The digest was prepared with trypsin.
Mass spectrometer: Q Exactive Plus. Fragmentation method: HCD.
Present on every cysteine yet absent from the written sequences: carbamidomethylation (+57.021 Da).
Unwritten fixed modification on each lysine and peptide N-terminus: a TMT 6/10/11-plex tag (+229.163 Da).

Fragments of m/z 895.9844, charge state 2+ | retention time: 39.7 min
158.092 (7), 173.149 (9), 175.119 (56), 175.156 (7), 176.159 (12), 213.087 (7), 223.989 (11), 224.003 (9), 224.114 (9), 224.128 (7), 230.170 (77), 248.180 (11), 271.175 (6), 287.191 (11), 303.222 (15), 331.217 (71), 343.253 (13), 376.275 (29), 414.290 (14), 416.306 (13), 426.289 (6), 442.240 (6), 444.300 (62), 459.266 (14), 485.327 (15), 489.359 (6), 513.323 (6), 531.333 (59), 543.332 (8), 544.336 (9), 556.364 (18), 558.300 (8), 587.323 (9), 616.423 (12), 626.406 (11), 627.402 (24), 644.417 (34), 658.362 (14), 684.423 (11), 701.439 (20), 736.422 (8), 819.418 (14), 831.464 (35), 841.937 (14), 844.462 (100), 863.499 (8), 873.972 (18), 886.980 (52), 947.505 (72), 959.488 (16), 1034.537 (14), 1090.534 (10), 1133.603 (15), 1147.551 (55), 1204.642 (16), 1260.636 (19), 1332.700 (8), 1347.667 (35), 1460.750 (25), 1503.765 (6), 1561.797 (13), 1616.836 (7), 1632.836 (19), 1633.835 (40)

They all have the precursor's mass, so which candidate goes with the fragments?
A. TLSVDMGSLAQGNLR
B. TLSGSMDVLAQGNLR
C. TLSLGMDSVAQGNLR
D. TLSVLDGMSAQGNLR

Choice C, TLSLGMDSVAQGNLR.

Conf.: confident, 99%
Interpreted peaks:
158.092 y1-NH3
175.119 y1
230.170 whole tag
271.175 y2-NH3
303.222 a1
331.217 b1
416.306 a2
426.289 b2-H2O
442.240 y4-NH3
444.300 b2
459.266 y4
513.323 b3-H2O
531.333 b3
587.323 y5
616.423 a4
626.406 b4-H2O
644.417 b4
658.362 y6
701.439 b5
844.462 y8
886.980 precursor-H2O++
947.505 b7
959.488 y9
1034.537 b8
1090.534 y10
1133.603 b9
1147.551 y11
1204.642 b10
1260.636 y12
1332.700 b11
1347.667 y13
1460.750 y14
1503.765 b13
1616.836 b14